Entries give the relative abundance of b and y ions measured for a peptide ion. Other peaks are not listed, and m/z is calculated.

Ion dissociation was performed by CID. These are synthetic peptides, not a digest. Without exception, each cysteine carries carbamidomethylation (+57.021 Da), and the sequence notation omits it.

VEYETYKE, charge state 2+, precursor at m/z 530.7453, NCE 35
229.118  0.350 = b2
276.155  0.070 = y2
392.182  0.060 = b3
416.690  0.060 = y6^2
439.219  0.060 = y3
457.219  0.050 = b7^2
481.211  0.010 = y7^2
521.224  0.460 = b4
540.266  0.090 = y4
622.272  0.040 = b5
669.309  0.110 = y5
785.335  0.160 = b6
832.372  1.000 = y6
913.430  0.140 = b7
961.415  0.070 = y7

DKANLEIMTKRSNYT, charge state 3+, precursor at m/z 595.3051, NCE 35
244.129  0.030 = b2
315.166  0.020 = b3
384.704  0.010 = y6^2
392.714  0.030 = b7^2
429.209  0.020 = b4
435.227  0.030 = y7^2
458.234  0.020 = b8^2
484.204  0.020 = y4
500.748  0.040 = y8^2
542.293  0.040 = b5
557.290  0.750 = y9^2
621.811  0.060 = y10^2
640.305  0.060 = y5
671.336  0.080 = b6
678.353  0.060 = y11^2
694.372  0.020 = b12^2
735.375  0.260 = y12^2
751.393  0.050 = b13^2
768.400  0.040 = y6
770.893  1.000 = y13^2
784.420  0.050 = b7
832.925  0.070 = b14^2
834.941  0.020 = y14^2
869.448  0.060 = y7
1000.488  0.030 = y8

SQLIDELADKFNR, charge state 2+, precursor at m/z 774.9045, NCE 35
216.098  0.010 = b2
289.162  0.050 = y2
329.182  0.290 = b3
432.240  0.010 = y7^2
436.230  0.190 = y3
442.266  0.090 = b4
496.762  0.090 = y8^2
554.275  0.080 = y9^2
557.293  0.110 = b5
564.325  1.000 = y4
610.817  0.280 = y10^2
667.359  0.670 = y11^2
679.352  0.370 = y5
686.336  0.170 = b6
687.849  0.060 = b12^2
731.388  0.090 = y12^2
750.389  0.660 = y6
799.420  0.100 = b7
863.473  0.430 = y7
870.457  0.090 = b8
985.484  0.260 = b9
992.516  0.590 = y8
1107.543  0.930 = y9
1113.579  0.030 = b10
1220.627  0.330 = y10
1260.647  0.060 = b11
1333.711  0.200 = y11
1374.690  0.070 = b12

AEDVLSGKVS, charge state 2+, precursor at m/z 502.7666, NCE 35
201.087  0.200 = b2
205.118  0.210 = y2
239.137  0.010 = y5^2
316.114  0.220 = b3
333.213  0.070 = y3
345.213  0.030 = y7^2
390.235  0.620 = y4
400.711  0.170 = b8^2
402.727  0.050 = y8^2
415.182  0.620 = b4
450.245  0.640 = b9^2
467.248  0.130 = y9^2
477.267  0.950 = y5
528.266  0.580 = b5
590.351  0.950 = y6
615.298  0.370 = b6
672.320  0.100 = b7
689.419  0.120 = y7
800.415  0.740 = b8
804.446  0.390 = y8
899.483  1.000 = b9

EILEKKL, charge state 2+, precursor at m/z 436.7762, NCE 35
243.134  0.428 = b2
260.197  0.143 = y2
315.713  0.286 = y5^2
371.229  0.714 = b6^2
372.255  0.571 = y6^2
388.292  0.571 = y3
517.334  0.286 = y4
630.419  1.000 = y5
741.451  0.428 = b6

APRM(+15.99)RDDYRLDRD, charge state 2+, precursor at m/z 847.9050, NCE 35
290.146  0.040 = y2
325.198  0.010 = b3
472.234  0.020 = b4
612.292  0.020 = y9^2
628.335  0.020 = b5
645.822  0.010 = b10^2
703.336  0.070 = b11^2
743.362  0.210 = b6
763.860  0.150 = y11^2
781.386  1.000 = b12^2
812.386  0.060 = y12^2
837.421  0.050 = y6
858.389  0.020 = b7
952.448  0.170 = y7
1405.664  0.100 = b11

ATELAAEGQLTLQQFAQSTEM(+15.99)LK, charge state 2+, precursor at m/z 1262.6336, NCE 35
407.232  0.090 = y3
486.256  0.050 = b5
536.275  0.040 = y4
637.323  0.040 = y5
686.336  0.090 = b7
720.364  0.030 = y12^2
724.355  0.320 = y6
743.357  0.010 = b8
770.887  0.040 = y13^2
827.429  0.020 = y14^2
852.413  0.250 = y7
871.416  0.140 = b9
919.969  0.110 = y16^2
923.450  0.450 = y8
984.500  0.420 = b10
1020.009  0.050 = y18^2
1055.528  0.100 = y19^2
1070.519  0.520 = y9
1085.547  0.200 = b11
1112.070  0.060 = y20^2
1176.591  0.040 = y21^2
1198.577  1.000 = y10
1227.115  0.030 = y22^2
1326.690  0.970 = b13
1439.720  0.490 = y12
1454.749  0.290 = b14
1540.768  0.900 = y13
1601.817  0.230 = b15
1653.852  0.370 = y14
1672.854  0.170 = b16
1781.910  0.100 = y15
1800.913  0.480 = b17
1838.932  0.320 = y16
1887.945  0.110 = b18
1967.974  0.110 = y17
1988.992  0.030 = b19

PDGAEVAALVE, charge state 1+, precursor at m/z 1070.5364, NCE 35
341.146  0.020 = b4
470.188  0.070 = b5
569.257  0.130 = b6
640.294  0.140 = b7
711.331  0.300 = b8
824.415  0.800 = b9
858.457  0.010 = y9
923.483  1.000 = b10